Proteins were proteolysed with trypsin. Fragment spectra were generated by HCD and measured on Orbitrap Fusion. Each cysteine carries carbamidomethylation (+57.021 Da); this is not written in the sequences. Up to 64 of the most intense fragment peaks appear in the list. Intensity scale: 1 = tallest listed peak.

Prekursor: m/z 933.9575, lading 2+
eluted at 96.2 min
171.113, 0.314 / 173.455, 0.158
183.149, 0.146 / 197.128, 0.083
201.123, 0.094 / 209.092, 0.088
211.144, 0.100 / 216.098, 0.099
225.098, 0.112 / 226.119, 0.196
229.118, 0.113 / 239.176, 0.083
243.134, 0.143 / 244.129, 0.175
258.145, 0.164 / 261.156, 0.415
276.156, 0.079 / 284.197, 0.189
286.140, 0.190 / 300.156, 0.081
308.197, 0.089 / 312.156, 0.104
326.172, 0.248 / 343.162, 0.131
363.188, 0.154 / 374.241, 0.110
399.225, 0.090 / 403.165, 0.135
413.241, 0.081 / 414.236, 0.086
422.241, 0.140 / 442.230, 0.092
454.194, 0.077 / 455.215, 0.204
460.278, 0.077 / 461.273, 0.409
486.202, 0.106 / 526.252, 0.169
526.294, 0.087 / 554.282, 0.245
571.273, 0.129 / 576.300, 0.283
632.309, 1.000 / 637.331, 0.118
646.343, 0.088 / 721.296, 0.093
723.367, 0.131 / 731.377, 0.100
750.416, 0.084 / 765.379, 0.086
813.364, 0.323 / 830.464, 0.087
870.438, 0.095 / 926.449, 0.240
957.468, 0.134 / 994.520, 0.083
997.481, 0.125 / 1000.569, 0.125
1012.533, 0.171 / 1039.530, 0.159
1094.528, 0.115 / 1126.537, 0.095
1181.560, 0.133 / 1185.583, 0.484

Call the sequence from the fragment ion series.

Charge 2+ and m/z 933.9575 put the neutral mass of the precursor at 1865.900 Da.

y series read C-terminus first; origin at water plus a proton (19.018):
y2 261.156: +242.138 = perhaps E + L/I, or K + N (order unknown)
y3 374.241: +113.085 = L/I
y4 461.273: +87.032 = S
y5 576.300: +115.027 = possibly D
y6 723.367: +147.067 = F
y7 870.438: +147.071 = F
y8 957.468: +87.030 = S
y9 1094.528: +137.060 = H
y10 1181.560: +87.032 = S
From the last y ion to the intact peptide (MH+): 685.35 = an unassigned stretch

The b series goes from the N-terminus, and its starting value is a proton (1.007):
b2 171.113: +170.106 = perhaps A + V, or G + L/I (order unknown)
b3 284.197: +113.084 = L/I
b4 413.241: +129.044 = E
b? 997.481: +584.240 = an unassigned stretch

From b 413.241, y 1181.560 and the neutral mass: 273.11 = perhaps C(+57.02) + L/I, or S + W (order unknown)

These singly charged ions give only part of the sequence: <gap 170.106>LE<gap 273.11>SHSFF<gap 115.027>SL<gap 242.138>. I and L are not distinguished.

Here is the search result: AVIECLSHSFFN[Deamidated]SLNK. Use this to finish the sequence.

AV weighs 170.106, for the gap of 170.106.
C[Carbamidomethyl]L weighs 273.115, for the gap of 273.11.
N[Deamidated] weighs 115.027, for the gap of 115.027.
NK weighs 242.138, for the gap of 242.138.
The whole peptide comes to 1865.898 Da, against 1865.900 measured.

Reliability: almost certain, 99%
Interpreted peaks:
ion	m/z
y2	261.156
y3	374.241
y4	461.273
y5	576.300
y6	723.367
y7	870.438
y8	957.468
y9	1094.528
y10	1181.560
b2	171.113
b3	284.197
b4	413.241
b9	997.481
y2-17	244.129
b10-18	1126.537
internal-IEC	403.165